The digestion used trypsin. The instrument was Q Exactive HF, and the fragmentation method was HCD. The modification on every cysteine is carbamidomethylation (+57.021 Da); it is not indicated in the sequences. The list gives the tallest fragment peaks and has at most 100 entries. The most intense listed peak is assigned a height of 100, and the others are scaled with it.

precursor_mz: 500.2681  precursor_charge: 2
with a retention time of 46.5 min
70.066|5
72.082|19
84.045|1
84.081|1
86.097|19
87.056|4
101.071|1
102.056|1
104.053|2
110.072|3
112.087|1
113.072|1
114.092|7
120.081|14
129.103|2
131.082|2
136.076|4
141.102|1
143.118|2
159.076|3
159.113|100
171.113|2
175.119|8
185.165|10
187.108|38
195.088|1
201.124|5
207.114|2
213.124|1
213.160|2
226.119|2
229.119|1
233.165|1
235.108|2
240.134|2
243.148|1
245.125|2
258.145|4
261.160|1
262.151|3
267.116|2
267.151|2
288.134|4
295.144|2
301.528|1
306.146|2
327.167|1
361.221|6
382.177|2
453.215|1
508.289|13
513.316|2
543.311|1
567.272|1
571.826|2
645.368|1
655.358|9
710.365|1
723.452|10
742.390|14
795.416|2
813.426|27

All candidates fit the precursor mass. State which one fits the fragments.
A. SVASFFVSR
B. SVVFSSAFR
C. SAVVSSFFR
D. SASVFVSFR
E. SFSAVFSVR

Option A. Series b and y, matched ions: 9 for A, 3 for B, 4 for C, 4 for D and 4 for E.

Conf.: 99%
Peaks accounted for:
ion	m/z
y1+	175.119
y2+	262.151
y3+	361.221
y4+	508.289
y5+	655.358
y6+	742.390
y7+	813.426
b2+	187.108
b3+	258.145
y2-NH3+	245.125
y7-H2O+	795.416
b3-H2O+	240.134
b4-H2O+	327.167
a2+	159.113
internal AS-CO	131.082
internal VA-CO	143.118
internal AS	159.076
internal VA	171.113
internal SF-CO	207.114
internal SF	235.108
internal FF-CO	267.151
internal ASF-H2O	288.134
internal FF	295.144
internal ASF	306.146
internal SFF	382.177
internal ASFF	453.215
imm. V	72.082
imm. R-NH3	112.087
imm. F	120.081